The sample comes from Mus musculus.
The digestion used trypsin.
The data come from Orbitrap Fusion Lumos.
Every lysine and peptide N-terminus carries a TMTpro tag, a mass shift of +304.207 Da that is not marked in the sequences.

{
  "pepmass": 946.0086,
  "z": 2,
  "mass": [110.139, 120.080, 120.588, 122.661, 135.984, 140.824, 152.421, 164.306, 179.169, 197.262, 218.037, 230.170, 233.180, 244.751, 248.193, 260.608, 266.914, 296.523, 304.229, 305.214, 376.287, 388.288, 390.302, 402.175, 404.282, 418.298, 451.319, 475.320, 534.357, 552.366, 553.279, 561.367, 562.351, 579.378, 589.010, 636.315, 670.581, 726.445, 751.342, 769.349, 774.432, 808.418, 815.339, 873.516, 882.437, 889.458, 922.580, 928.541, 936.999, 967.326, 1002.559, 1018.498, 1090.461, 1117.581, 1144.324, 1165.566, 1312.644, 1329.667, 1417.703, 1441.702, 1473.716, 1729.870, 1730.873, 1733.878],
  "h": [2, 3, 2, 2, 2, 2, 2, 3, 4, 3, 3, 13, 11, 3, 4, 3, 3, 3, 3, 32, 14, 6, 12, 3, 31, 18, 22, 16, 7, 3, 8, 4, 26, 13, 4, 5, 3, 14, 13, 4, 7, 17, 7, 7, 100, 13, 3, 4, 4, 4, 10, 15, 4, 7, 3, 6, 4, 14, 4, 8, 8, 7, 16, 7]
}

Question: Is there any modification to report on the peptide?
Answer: No reportable modification.

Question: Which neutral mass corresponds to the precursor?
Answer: The calculation (m/z − 1.00728) × 2 returns 1890.003 Da.

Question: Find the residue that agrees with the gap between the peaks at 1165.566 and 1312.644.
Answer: The spacing comes out at 147.078. That corresponds to phenylalanine (F), residue mass 147.068.

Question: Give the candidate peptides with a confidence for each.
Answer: LGSPDDEFFQK (near certain, 99%)

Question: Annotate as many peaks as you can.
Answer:
120.080 F immonium
305.214 cleaved tag
390.302 a1
418.298 b1
451.319 y1
475.320 b2
534.357 a3
561.367 y2-H2O
562.351 b3
579.378 y2
726.445 y3
774.432 b5
873.516 y4
889.458 b6
936.999 p-H2O^2
1002.559 y5
1018.498 b7
1117.581 y6
1165.566 b8
1312.644 b9
1329.667 y8
1473.716 y10

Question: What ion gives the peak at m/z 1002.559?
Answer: The annotation at m/z 1002.559 is y5, which stands for the last 5 residues (EFFQK), charge 1+.

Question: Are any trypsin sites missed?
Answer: None.

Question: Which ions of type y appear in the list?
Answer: y1, y2, y3, y4, y5, y6, y8 and y10.